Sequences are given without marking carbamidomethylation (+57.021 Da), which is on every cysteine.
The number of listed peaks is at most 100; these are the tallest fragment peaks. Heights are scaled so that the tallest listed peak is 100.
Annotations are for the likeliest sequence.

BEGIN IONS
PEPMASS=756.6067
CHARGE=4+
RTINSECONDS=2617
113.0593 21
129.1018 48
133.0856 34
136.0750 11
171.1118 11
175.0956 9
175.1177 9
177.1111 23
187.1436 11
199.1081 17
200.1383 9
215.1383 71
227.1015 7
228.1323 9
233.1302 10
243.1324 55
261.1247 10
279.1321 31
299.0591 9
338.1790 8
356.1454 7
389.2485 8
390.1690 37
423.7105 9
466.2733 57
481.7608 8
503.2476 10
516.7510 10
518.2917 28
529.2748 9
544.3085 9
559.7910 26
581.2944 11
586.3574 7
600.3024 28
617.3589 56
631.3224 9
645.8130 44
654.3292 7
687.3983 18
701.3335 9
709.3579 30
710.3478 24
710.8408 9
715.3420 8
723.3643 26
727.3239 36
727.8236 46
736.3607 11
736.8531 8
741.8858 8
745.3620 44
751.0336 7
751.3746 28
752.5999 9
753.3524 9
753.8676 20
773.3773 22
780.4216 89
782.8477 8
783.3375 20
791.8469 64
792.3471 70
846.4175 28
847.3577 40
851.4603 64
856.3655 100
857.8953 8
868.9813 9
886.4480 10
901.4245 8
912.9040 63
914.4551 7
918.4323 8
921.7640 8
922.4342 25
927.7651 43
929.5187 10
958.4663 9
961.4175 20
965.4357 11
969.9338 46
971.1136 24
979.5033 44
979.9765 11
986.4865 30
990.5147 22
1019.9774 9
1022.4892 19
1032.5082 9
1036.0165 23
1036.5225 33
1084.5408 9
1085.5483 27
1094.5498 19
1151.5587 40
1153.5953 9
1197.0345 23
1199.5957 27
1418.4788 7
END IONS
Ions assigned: y3+ (466.2733); y4+ (581.2944); y5+ (709.3579); y6+ (846.4175); y6++ (423.7105); y7+ (1032.5082); y7++ (516.7510); y10++ (727.3239); y11++ (791.8469); y12++ (856.3655); y13++ (912.9040); y14++ (969.9338); y18++ (1197.0345); y21+++ (927.7651); b2+ (243.1324); b3+ (390.1690); b4+ (503.2476); b8+ (986.4865); b9+ (1085.5483); b10+ (1199.5957); b10++ (600.3024); y1-H2O+ (129.1018); y11-H2O++ (782.8477); y11-NH3++ (783.3375); y12-H2O++ (847.3577); y14-NH3++ (961.4175); a2+ (215.1383); internal-PEE (356.1454); imm(Y) (136.0750); y10++ isotope (727.8236); y11++ isotope (792.3471)
Shortlist:
- LEM(ox)IKPEEVNLEEYEEWHQDYRK, 0.99
Elemental formula: C134H199N33O45S | Theoretical neutral mass: 3022.4019 Da | Mass error: -1.4 ppm | Protein: Ubiquitin carboxyl-terminal hydrolase 25 (USP25, Q9UHP3) | Residues: 851-873 | Species: Homo sapiens

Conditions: The sample was obtained from Homo sapiens. Proteolysis was carried out with trypsin. Fragmentation was done with HCD.